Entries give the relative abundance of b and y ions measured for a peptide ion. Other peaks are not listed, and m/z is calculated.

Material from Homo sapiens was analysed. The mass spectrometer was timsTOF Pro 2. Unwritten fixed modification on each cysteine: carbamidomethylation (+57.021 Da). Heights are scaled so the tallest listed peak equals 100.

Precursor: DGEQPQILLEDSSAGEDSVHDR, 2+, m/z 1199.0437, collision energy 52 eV
526.2732[37.0] y4
613.3052[100.0] y5
768.3522[22.7] b7
914.3962[57.1] y8
994.5204[28.6] b9
1123.5630[94.1] b10
1516.6510[31.9] y14

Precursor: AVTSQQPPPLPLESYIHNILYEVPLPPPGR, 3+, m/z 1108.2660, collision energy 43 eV
487.2511[86.1] b5
523.2987[15.2] y5
615.3097[100.0] b6
733.4355[62.3] y7
832.5040[69.5] y8
1019.5520[41.1] b10
1124.6099[47.0] y10
1152.6229[86.1] y20²⁺
1354.7441[77.5] y24²⁺

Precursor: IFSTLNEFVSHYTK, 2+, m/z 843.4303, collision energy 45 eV
348.1918[53.0] b3
411.2238[43.9] y3
548.2827[99.4] y4
635.3148[63.4] y5
734.3832[100.0] y6
805.4091[48.2] b7
881.4516[53.0] y7
952.4775[5.5] b8
1010.4942[45.1] y8
1124.5371[43.3] y9
1237.6212[23.8] y10
1338.6688[41.5] y11
1425.7009[39.6] y12
1438.7002[43.9] b12

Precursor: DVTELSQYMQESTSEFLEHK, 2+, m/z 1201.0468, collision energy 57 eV
284.1717[100.0] y2
445.1929[39.7] b4
526.2984[84.0] y4
558.2770[88.5] b5
645.3090[7.0] b6
673.3668[66.7] y5
802.4094[51.9] y6
889.4414[62.8] y7
936.4309[41.0] b8
990.4891[54.5] y8
1077.5211[34.6] y9
1206.5637[31.4] y10

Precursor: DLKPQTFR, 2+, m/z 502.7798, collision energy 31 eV
423.2350[19.4] y3
551.2936[8.8] y4
582.3246[17.5] b5
648.3464[100.0] y5
776.4413[24.4] y6

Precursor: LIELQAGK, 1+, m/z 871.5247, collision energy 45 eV
227.1754[66.4] b2
275.1714[59.9] y3
356.2180[91.1] b3
403.2299[38.9] y4
469.3021[48.6] b4
516.3140[35.6] y5
597.3607[48.2] b5
645.3566[100.0] y6
668.3978[23.1] b6
725.4192[38.5] b7